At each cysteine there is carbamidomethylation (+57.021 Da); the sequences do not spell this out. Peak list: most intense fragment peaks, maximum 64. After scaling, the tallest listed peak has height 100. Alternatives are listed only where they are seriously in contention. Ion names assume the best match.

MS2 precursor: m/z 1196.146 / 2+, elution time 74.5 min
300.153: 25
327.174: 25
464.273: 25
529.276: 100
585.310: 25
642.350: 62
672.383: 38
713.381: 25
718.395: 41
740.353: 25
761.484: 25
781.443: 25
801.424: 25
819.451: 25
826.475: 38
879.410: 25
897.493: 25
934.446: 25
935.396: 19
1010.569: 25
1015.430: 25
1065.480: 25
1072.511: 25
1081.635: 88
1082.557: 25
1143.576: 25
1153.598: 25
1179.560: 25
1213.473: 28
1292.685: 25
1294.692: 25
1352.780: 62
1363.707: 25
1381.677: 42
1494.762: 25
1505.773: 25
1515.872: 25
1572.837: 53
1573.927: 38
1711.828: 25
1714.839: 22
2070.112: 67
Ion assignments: y5 = 529.276; y6 +L = 642.350; y7 +A = 713.381; y8 +L = 826.475; y9 +A = 897.493; y11 +AL = 1081.635; y14 +SAL = 1352.780; y15 +Y = 1515.872; y16 +G = 1572.837; b3 +ALD = 300.153; b14 = 1381.677; b15 +L = 1494.762; b8-H2O = 801.424; b12-H2O = 1179.560; b14-H2O = 1363.707
Best match: ALDLGTFTGYSALALALALPEAGR
Probability correct: 0.90
Calculated mass: 2390.2846 Da
Share of listed intensity explained: 46%
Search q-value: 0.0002
Taxon: Mus musculus
Observed mass: 2390.277 Da

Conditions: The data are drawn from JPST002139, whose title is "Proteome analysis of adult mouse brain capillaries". The sample analysed here came from Mus musculus. Experimental condition: time: adult. The digestion used trypsin. Data acquired on TripleTOF 5600.